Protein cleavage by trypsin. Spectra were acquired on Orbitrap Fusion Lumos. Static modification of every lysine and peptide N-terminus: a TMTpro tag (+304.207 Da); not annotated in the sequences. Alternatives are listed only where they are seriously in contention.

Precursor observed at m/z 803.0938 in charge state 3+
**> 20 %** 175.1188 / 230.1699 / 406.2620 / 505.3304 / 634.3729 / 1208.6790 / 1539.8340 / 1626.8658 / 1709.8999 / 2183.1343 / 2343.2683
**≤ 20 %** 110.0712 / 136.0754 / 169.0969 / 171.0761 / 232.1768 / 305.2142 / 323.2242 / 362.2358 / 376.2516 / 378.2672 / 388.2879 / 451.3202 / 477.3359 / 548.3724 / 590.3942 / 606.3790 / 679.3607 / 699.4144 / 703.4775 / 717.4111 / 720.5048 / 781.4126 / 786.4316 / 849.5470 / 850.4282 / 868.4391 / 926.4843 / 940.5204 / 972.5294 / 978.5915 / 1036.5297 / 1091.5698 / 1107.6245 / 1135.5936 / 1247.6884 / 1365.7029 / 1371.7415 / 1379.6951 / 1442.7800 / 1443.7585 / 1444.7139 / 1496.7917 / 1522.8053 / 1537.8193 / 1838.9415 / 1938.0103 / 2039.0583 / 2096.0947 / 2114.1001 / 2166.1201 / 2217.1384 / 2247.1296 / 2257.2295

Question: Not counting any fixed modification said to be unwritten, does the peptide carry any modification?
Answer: Yes, it bears oxidation on M4.

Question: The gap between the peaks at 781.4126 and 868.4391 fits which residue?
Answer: A gap of 87.0265 fits serine (S), residue mass 87.0320.

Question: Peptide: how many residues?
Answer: The peptide has 15 residues.

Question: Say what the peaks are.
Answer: Imm-Y 136.0754; internal PA 169.0969; y1 175.1188; cleaved tag 305.2142; a1 378.2672; b1 406.2620; a2 477.3359; b2 505.3304; y2-NH3 590.3942; a3 606.3790; b3 634.3729; y3-NH3 703.4775; b4-CH4SO 717.4111; y3 720.5048; b4 781.4126; y4 849.5470; b5-H2O 850.4282; b5 868.4391; b7-CH4SO 972.5294; y5 978.5915; b7 1036.5297; y6 1107.6245; b8-CH4SO 1135.5936; y7 1208.6790; y8 1371.7415; y9 1442.7800; y10-NH3 1522.8053; y10 1539.8340; y11 1626.8658; y12-CH4SO 1709.8999; y13-CH4SO 1838.9415; y14-CH4SO 1938.0103

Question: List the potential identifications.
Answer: TVEM[Oxidation]SPAYTEEELKR
How sure: 0.99

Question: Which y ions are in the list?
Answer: y1, y3, y4, y5, y6, y7, y8, y9, y10 and y11.